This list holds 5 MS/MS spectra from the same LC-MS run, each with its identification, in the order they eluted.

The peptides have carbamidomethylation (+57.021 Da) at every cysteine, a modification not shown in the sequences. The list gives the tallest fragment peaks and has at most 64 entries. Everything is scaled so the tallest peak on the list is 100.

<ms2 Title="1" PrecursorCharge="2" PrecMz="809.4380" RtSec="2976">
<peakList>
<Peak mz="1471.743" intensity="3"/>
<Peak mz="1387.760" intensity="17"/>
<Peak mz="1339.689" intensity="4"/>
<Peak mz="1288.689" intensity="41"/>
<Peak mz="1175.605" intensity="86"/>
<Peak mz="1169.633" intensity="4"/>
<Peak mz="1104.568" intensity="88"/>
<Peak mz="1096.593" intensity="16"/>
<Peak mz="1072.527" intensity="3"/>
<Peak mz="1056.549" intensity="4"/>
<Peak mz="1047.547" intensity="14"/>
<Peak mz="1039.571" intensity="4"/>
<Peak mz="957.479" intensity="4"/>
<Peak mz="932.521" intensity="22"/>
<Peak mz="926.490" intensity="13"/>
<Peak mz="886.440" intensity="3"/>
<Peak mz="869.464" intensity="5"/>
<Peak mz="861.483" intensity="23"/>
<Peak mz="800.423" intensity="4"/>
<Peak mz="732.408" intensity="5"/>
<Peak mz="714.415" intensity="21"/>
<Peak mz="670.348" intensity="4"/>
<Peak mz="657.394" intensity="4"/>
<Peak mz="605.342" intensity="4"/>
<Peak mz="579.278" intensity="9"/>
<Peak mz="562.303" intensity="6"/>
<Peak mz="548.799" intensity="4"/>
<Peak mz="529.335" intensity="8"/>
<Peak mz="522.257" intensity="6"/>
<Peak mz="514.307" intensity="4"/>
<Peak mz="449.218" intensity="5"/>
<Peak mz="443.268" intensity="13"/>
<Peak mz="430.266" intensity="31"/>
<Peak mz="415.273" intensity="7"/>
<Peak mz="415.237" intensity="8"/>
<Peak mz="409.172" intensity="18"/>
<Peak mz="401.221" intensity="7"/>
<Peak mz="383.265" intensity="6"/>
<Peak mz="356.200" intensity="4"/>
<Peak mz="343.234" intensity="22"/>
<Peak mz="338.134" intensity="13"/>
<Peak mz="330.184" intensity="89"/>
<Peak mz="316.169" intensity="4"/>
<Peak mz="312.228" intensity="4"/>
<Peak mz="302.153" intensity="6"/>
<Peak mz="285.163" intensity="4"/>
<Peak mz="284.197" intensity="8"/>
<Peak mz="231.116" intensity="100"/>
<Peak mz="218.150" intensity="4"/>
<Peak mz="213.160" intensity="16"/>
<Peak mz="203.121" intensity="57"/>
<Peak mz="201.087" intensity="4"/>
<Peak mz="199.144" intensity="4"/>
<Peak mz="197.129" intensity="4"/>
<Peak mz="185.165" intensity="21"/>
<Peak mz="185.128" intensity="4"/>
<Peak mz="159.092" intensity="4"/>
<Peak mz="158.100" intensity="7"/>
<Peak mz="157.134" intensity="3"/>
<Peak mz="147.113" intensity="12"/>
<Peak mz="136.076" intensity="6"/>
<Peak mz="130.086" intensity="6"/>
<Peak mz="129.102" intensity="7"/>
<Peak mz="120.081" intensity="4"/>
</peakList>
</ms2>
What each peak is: 120.081 [F immonium], 129.102 [y1-H2O], 130.086 [y1-NH3], 147.113 [y1], 157.134 [int. IA-CO], 185.128 [int. IA], 185.165 [int. VI-CO], 197.129 [int. PV], 199.144 [int. VV], 203.121 [a2], 213.160 [int. VI], 231.116 [b2], 284.197 [int. VIA], 312.228 [int. VVI], 330.184 [b3], 343.234 [y3], 383.265 [int. VVIA], 415.273 [a4], 430.266 [y4], 443.268 [b4], 514.307 [b5], 529.335 [y5], 657.394 [y6], 714.415 [y7], 861.483 [y8], 932.521 [y9], 1047.547 [y10], 1104.568 [y11], 1175.605 [y12], 1288.689 [y13], 1387.760 [y14]
Assignment: MVVIAGDAFGQVSPVK
Confidence: secure, 99%
Backbone bonds with an ion: 13 of 15
From protein: Pirin family protein (H16_A0355, Q0KER5)
Species: Cupriavidus necator
Observed mass: 1616.861 Da
Order taken from the database: M1-V2, P14-V15

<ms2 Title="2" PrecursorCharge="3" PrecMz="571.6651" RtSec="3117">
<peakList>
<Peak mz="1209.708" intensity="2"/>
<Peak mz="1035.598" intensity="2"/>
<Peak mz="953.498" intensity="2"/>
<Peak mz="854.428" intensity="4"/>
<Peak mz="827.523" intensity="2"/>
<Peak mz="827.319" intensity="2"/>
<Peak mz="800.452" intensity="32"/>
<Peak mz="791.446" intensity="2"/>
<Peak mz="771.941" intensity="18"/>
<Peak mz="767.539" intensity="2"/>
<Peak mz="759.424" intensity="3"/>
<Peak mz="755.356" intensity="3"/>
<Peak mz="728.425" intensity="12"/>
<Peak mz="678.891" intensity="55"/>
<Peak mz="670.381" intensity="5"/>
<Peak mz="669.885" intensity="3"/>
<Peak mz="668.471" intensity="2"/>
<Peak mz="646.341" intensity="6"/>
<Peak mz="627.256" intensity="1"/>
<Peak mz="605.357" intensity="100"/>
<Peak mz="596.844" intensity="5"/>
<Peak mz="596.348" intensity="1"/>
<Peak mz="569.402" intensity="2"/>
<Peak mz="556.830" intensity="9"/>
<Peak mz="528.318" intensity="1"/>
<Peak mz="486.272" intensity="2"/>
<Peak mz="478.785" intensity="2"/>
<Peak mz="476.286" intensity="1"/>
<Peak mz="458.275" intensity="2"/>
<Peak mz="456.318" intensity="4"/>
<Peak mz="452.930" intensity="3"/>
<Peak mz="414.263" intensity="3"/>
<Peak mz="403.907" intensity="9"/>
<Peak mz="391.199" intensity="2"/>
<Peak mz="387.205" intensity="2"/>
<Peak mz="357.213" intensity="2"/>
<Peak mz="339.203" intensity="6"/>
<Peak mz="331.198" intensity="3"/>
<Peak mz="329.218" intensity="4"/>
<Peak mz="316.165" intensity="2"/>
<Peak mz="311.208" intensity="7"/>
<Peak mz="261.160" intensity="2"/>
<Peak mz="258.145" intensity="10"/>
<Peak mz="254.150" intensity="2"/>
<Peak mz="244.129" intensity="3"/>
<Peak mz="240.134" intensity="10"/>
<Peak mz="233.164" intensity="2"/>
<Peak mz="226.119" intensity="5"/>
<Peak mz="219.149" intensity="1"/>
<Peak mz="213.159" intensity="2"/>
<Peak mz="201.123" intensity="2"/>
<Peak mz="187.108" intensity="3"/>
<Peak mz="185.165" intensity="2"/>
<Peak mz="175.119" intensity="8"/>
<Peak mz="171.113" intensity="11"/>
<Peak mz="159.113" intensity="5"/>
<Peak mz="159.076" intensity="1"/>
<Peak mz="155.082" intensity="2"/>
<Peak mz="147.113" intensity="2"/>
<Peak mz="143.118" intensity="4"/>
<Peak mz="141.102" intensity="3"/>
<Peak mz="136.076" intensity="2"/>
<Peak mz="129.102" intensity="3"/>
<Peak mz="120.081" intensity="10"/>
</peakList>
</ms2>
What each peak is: 120.081 [F immonium], 143.118 [a2], 155.082 [int. PG], 159.113 [int. SV-CO], 171.113 [b2], 175.119 [y1], 187.108 [int. SV], 226.119 [int. GSV-H2O], 240.134 [b3-H2O], 244.129 [int. GSV], 254.150 [int. PGV], 258.145 [b3], 329.218 [a4], 339.203 [b4-H2O], 357.213 [b4], 391.199 [int. GSVF], 414.263 [y8++], 478.785 [y9++], 486.272 [b5-H2O], 528.318 [y10++], 556.830 [y11++], 596.348 [y12-H2O++], 596.844 [y12-NH3++], 605.357 [y12++], 669.885 [y13-H2O++], 670.381 [y13-NH3++], 678.891 [y13++], 728.425 [y14++], 771.941 [y15++], 791.446 [y16-H2O++], 800.452 [y16++], 827.523 [y8], 1209.708 [y12]
Assignment: LGSVFPGVEAGLAALRR
Confidence: secure, 99%
Backbone bonds with an ion: 10 of 16
From protein: Phosphoglycolate phosphatase, plasmid (cbbZP, P40853)
Species: Cupriavidus necator
Observed mass: 1711.973 Da
Order taken from the database: A10-R16

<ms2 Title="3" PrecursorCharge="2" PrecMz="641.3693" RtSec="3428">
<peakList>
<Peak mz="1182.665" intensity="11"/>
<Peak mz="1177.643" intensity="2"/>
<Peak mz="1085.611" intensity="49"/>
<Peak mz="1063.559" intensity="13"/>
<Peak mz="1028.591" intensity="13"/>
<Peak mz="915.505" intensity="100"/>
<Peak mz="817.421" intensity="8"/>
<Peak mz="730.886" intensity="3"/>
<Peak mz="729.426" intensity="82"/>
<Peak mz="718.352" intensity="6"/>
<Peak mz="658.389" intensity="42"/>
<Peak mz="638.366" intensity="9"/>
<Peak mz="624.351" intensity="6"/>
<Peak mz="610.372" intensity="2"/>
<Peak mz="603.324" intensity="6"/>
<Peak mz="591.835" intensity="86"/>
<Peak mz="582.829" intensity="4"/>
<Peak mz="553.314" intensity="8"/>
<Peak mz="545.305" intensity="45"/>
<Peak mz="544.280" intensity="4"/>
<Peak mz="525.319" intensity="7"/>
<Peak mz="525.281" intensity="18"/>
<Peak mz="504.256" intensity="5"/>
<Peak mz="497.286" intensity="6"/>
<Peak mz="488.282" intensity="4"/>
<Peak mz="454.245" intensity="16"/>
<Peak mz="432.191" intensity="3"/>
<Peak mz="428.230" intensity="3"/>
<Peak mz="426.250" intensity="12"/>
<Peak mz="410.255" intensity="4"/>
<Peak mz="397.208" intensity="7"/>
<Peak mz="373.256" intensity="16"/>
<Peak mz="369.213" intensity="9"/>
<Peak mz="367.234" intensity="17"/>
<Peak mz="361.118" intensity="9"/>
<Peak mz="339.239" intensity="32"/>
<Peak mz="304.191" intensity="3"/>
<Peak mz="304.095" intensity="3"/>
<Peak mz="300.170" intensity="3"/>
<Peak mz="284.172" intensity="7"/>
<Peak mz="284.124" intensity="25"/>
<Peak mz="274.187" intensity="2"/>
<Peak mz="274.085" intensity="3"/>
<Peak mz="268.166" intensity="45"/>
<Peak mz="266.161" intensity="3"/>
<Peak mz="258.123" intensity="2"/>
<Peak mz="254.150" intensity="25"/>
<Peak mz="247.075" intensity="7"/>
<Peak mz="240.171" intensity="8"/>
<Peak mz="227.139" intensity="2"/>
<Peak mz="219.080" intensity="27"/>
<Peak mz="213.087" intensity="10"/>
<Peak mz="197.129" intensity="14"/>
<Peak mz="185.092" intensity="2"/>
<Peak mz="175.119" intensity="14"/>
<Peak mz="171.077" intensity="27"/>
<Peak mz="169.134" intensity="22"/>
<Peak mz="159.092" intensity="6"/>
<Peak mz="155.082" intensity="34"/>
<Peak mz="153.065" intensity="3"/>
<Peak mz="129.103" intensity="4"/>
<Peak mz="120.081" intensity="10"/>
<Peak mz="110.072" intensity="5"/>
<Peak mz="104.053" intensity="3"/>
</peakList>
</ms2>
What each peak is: 155.082 [int. PG], 159.092 [W immonium], 169.134 [a2], 175.119 [y1], 197.129 [b2], 254.150 [b3], 258.123 [int. WA], 268.166 [int. PGL], 274.187 [y2], 300.170 [int. LW], 339.239 [a4], 367.234 [b4], 373.256 [y3], 428.230 [int. GLWA], 454.245 [int. PGLW], 488.282 [y4], 525.281 [int. PGLWA], 525.319 [a5], 545.305 [y5], 553.314 [b5], 582.829 [y11-H2O++], 591.835 [y11++], 624.351 [b6], 638.366 [int. PGLWAI], 658.389 [y6], 729.426 [y7], 915.505 [y8], 1028.591 [y9], 1085.611 [y10], 1182.665 [y11]
Assignment: VPGLWAIGDVVR
Confidence: secure, 99%
Backbone bonds with an ion: 11 of 11
From protein: Dihydrolipoyl dehydrogenase (odhL, P52992)
Species: Cupriavidus necator
Observed mass: 1280.724 Da
Order taken from the database: none
Probably mixed in: DMGGVPDAIFVVDVGYHK [z=3] - 247.075 [b2], 284.172 [y2], 304.095 [b3], 361.118 [b4], 504.256 [y4], 603.324 [y5], 718.352 [y6], 817.421 [y7], 1063.559 [y9]

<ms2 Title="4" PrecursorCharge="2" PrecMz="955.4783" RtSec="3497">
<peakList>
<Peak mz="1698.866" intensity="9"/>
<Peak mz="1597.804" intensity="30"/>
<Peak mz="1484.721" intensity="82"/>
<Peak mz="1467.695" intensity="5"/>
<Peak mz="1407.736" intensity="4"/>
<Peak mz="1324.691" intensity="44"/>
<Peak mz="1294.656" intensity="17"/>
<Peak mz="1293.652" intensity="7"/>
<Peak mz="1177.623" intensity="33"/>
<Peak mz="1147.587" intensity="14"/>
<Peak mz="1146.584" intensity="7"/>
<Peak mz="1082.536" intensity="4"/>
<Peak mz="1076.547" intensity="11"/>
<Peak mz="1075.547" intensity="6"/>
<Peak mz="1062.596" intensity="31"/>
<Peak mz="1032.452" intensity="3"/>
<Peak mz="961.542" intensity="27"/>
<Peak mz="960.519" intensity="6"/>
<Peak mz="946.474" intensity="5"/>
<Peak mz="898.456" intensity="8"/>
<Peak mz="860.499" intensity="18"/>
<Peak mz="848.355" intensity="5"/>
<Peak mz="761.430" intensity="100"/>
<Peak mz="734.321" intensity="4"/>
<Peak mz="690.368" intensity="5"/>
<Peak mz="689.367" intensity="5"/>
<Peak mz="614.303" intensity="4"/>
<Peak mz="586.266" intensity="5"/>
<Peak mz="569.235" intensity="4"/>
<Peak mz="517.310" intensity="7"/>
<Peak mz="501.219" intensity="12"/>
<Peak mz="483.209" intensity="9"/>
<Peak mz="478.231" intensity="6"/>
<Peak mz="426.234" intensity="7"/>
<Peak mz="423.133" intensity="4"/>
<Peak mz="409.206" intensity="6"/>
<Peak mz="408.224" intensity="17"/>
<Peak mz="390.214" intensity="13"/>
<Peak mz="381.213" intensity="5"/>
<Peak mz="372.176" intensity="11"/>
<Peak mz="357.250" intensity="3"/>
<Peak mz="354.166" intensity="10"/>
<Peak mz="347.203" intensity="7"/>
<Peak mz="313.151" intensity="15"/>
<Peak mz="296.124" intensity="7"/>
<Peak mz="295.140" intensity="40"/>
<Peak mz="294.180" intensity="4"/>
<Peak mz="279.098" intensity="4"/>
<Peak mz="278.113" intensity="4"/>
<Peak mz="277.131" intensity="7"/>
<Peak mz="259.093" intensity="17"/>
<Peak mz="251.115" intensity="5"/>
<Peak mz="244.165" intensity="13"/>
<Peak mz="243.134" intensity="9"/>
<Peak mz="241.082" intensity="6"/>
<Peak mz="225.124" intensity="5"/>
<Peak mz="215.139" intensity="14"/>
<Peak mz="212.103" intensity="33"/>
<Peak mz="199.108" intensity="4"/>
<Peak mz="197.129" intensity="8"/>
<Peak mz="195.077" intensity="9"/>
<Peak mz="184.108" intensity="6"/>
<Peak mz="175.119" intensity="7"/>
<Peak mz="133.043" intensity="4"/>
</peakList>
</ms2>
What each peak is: 133.043 [C(cam) immonium], 175.119 [y1], 184.108 [a2], 195.077 [b2-NH3], 197.129 [int. VP], 199.108 [int. PT], 212.103 [b2], 215.139 [int. TL], 295.140 [b3-H2O], 296.124 [b3-NH3], 313.151 [b3], 347.203 [y3], 408.224 [b4-H2O], 409.206 [b4-NH3], 423.133 [int. CFD], 426.234 [b4], 517.310 [y5], 569.235 [b5-NH3], 586.266 [b5], 734.321 [int. PTLCFD], 761.430 [y7], 848.355 [b7], 860.499 [y8], 898.456 [y16++], 946.474 [precursor-H2O++], 961.542 [y9], 1032.452 [b9-H2O], 1062.596 [y10], 1177.623 [y11], 1324.691 [y12], 1467.695 [y13-NH3], 1484.721 [y13], 1597.804 [y14], 1698.866 [y15]
Assignment: NPTLCFDTTVPFGLTAR
Confidence: secure, 99%
Backbone bonds with an ion: 13 of 16
From protein: ABC transporter substrate-binding protein (H16_A3688, Q0K5H6)
Species: Cupriavidus necator
Observed mass: 1908.942 Da
Order taken from the database: P11-F12, G13-L14, T15-A16

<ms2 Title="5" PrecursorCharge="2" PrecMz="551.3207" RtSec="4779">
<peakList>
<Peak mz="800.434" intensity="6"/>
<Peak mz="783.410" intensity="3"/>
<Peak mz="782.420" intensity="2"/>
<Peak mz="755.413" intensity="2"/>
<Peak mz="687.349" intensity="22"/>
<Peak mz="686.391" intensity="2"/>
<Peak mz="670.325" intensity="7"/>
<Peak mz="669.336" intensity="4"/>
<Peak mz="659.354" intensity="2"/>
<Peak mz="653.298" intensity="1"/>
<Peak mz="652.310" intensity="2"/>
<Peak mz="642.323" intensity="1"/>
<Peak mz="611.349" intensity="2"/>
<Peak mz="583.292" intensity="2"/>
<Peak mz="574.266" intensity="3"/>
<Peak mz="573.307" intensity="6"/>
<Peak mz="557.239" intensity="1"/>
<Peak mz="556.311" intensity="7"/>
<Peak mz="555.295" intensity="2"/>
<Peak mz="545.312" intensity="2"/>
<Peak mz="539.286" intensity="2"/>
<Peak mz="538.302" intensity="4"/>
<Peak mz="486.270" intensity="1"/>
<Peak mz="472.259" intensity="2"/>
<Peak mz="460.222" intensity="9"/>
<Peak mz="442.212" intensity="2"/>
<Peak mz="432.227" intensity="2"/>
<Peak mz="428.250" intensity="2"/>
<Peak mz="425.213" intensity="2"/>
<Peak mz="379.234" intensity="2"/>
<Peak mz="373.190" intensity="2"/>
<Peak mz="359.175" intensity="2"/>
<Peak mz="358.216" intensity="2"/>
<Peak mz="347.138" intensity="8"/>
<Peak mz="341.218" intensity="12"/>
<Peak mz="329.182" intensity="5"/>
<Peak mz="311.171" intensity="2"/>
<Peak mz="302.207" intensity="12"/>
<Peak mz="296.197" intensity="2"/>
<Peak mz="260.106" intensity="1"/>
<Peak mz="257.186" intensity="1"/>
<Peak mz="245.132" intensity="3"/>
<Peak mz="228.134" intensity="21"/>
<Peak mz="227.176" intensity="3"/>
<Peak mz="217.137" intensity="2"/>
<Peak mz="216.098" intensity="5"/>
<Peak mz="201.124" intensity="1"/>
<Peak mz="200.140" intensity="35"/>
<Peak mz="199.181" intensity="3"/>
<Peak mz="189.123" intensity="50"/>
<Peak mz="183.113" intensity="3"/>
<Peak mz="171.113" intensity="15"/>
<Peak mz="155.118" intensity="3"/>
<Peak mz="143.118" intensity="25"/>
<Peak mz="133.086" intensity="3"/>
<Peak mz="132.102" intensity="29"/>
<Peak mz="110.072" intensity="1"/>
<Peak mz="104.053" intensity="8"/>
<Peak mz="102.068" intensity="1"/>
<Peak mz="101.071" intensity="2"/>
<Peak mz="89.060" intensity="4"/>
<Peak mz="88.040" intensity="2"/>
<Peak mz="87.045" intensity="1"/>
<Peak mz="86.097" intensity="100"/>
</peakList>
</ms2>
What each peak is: 86.097 [L/I immonium], 101.071 [Q immonium], 104.053 [M immonium], 132.102 [y1], 171.113 [y2-H2O], 183.113 [int. IS-H2O], 189.123 [y2], 199.181 [int. II-CO], 200.140 [a2], 201.124 [int. IS], 216.098 [int. SQ], 217.137 [int. MI-CO], 227.176 [int. II], 228.134 [b2], 245.132 [int. MI], 260.106 [int. QM], 302.207 [y3], 311.171 [int. ISQ-H2O], 329.182 [int. ISQ], 341.218 [b3], 347.138 [int. SQM], 358.216 [int. MIL], 373.190 [int. QMI], 428.250 [b4], 460.222 [int. ISQM], 538.302 [b5-H2O], 539.286 [b5-NH3], 556.311 [b5], 659.354 [a6], 669.336 [b6-H2O], 670.325 [b6-NH3], 687.349 [b6], 782.420 [b7-H2O], 783.410 [b7-NH3], 800.434 [b7]
Assignment: NIISQMILGL
Confidence: secure, 99%
Backbone bonds with an ion: 8 of 9
From protein: Acyl-CoA dehydrogenase (H16_A1067, Q0KCR3)
Species: Cupriavidus necator
Observed mass: 1100.627 Da
Order taken from the database: N1-I2

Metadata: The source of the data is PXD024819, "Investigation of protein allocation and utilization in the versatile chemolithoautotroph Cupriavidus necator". Sample organism: Cupriavidus necator H16. The study asks how the chemolithoautotroph Cupriavidus necator H16 allocates its proteome across growth conditions. Cells were grown in chemostats limited by fructose, formate, succinate or ammonium, with the dilution (growth) rate raised stepwise from 0.05 to 0.25 per hour. Steady-state proteomes were quantified label-free and used to constrain a resource balance analysis model. Experimental condition: strain: H16 (DSM 428); genome: GCA_000009285.2; material: whole cells; setting: chemostat steady state; medium: minimal medium, ammonium limitation (fructose carbon source); dilution rate: 0.20 per hour. Proteins were subjected to digestion with trypsin. Instrument: Q Exactive HF; fragmentation: HCD.